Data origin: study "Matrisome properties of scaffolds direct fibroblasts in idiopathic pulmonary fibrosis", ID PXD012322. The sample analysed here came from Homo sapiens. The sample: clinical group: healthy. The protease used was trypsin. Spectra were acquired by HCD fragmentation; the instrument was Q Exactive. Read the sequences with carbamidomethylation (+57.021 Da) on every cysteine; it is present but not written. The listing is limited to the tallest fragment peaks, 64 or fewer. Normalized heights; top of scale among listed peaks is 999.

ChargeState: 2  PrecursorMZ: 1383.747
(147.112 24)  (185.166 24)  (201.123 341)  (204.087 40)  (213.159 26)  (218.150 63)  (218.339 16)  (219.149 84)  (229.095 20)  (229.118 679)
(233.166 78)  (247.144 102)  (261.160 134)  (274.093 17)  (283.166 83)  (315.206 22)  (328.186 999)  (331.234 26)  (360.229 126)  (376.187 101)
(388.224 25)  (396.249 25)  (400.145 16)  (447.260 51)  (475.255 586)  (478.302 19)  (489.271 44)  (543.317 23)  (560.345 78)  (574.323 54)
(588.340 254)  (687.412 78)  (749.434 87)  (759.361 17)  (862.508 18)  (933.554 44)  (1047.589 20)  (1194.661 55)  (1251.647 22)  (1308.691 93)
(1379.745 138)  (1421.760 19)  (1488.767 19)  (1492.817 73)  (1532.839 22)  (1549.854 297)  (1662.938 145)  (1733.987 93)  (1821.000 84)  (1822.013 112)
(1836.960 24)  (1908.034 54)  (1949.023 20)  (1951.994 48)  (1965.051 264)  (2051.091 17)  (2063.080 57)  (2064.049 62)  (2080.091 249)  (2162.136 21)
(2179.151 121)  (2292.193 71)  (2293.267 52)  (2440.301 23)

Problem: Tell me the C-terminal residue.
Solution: That is lysine (K).

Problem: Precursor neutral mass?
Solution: 2765.479 Da, obtained as 2 × (m/z − 1.00728).

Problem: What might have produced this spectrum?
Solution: DIVFLVDGSSALGLANFNAIRDFIAK, firm

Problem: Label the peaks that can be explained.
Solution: 147.112 = y1; 218.150 = y2; 331.234 = y3; 478.302 = y4; 749.434 = y6; 862.508 = y7; 933.554 = y8; 1047.589 = y9; 1194.661 = y10; 1308.691 = y11; 1379.745 = y12; 1492.817 = y13; 1549.854 = y14; 1662.938 = y15; 1733.987 = y16; 1821.000 = y17; 1908.034 = y18; 1965.051 = y19; 2080.091 = y20; 2179.151 = y21; 229.118 = b2; 328.186 = b3; 475.255 = b4; 588.340 = b5; 687.412 = b6; 1532.839 = y14-NH3; 2063.080 = y20-NH3; 2162.136 = y21-NH3; 201.123 = a2; 447.260 = a4; 560.345 = a5; 185.166 = internal IV-CO; 213.159 = internal IV; 219.149 = internal VF-CO; 233.166 = internal FL-CO; 247.144 = internal VF; 261.160 = internal FL; 360.229 = internal IVF; 376.187 = internal DFI; 1822.013 = y17+i

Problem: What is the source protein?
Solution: Collagen alpha-3(VI) chain (COL6A3, P12111), residues 445 to 470.

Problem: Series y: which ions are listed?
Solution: y1, y2, y3, y4, y6, y7, y8, y9, y10, y11, y12, y13, y14, y15, y16, y17, y18, y19, y20 and y21.

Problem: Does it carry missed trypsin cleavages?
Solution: 1, located after R21.

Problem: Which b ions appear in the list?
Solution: b2, b3, b4, b5 and b6.